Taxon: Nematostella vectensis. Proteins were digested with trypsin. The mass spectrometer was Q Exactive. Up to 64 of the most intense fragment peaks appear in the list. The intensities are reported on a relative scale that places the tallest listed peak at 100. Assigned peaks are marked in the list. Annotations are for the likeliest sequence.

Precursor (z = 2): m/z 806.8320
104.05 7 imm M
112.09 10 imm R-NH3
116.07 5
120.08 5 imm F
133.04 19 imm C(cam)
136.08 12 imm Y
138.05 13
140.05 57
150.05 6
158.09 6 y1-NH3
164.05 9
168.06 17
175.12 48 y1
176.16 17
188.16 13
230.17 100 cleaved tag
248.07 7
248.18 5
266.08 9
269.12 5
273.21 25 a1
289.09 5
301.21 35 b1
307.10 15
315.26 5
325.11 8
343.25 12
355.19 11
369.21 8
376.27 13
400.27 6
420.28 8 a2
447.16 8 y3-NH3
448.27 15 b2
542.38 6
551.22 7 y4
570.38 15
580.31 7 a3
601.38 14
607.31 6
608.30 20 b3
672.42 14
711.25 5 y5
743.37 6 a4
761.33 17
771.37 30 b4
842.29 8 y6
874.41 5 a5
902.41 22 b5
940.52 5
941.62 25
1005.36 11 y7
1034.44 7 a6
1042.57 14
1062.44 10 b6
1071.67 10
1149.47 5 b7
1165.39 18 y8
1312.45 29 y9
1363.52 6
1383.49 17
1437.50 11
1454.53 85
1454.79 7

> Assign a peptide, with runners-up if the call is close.
[+229.1629]-AFC[+57.0215]YMC[+57.0215]SC[+57.0215]ER
Posterior probability: 99%
Could also be: none found

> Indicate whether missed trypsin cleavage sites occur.
No.

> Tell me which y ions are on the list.
y1, y4, y5, y6, y7, y8 and y9.

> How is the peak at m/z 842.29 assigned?
The signal at m/z 842.29 is annotated y6: the last 6 residues (MCSCER), charge 1+.